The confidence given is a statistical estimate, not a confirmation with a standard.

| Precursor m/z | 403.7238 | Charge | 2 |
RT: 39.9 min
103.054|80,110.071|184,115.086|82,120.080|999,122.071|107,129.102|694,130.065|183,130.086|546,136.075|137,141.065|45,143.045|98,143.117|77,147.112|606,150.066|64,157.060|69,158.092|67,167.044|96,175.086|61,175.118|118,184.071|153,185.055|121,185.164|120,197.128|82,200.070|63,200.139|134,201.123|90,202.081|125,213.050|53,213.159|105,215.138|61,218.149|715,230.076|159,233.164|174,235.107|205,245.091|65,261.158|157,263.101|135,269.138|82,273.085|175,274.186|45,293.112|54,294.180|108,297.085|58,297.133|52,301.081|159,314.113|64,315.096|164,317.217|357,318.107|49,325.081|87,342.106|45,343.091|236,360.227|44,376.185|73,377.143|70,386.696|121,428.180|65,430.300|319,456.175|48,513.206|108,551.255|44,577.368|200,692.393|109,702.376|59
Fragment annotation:
* 147.112 = y(1) +K
* 218.149 = y(2) +A
* 317.217 = y(3) +V
* 430.300 = y(4) +L
* 577.368 = y(5) +F
* 692.393 = y(6) +D
* 230.076 = b(2) +ND
* 377.143 = b(3) +F
* 129.102 = y(1)-18
* 130.086 = y(1)-17
* 200.139 = y(2)-18
* 201.123 = y(2)-17
* 213.050 = b(2)-17
* 202.081 = a(2)
* 185.164 = LV-28 internal
* 213.159 = LV internal
* 233.164 = FL-28 internal
* 235.107 = DF-28 internal
* 261.158 = FL internal
* 263.101 = DF internal
* 360.227 = FLV internal
* 376.185 = DFL internal
* 120.080 = immonium F
What it could be: {"NDFLVAK": "99%"}
PTMs: none | Precursor error: -0.4 ppm | Matched intensity: 62% | Bonds covered: 6 of 6 | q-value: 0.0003 | Protein's organism: Brugia malayi | Order not fixed by the main ion series: none

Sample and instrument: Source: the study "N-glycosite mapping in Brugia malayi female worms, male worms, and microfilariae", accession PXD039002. Material from Brugia malayi was analysed. The sample: material: microfilariae; time: microfilariae; treatment: PNGase F deglycosylation in 18O water; extract: total tryptic peptides (no enrichment). The proteins underwent trypsin digestion. The spectra come from Q Exactive, and fragmentation was by HCD.